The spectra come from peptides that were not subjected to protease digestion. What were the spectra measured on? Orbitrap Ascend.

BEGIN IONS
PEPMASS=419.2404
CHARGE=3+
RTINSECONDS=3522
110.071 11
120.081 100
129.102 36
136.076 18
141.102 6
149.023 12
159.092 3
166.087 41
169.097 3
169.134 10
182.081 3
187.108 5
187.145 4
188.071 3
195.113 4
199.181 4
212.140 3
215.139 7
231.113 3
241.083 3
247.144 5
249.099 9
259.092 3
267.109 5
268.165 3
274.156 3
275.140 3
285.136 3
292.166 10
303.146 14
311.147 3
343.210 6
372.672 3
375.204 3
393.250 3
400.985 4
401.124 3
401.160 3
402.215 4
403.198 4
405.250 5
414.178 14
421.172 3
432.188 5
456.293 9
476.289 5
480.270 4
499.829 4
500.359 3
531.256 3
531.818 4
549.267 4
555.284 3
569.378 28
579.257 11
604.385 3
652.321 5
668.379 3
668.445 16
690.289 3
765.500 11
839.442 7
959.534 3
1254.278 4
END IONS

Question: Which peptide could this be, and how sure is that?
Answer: KYLAKNSATLF
Match confidence: firm

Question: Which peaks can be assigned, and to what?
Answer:
120.081,immonium F
136.076,immonium Y
166.087,y1
274.156,b2-H2O
275.140,b2-NH3
292.166,b2
405.250,b3
476.289,b4
480.270,b9-H2O^2
604.385,b5
959.534,b9-H2O

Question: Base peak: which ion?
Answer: m/z 120.081, ion immonium F, the immonium ion of phenylalanine.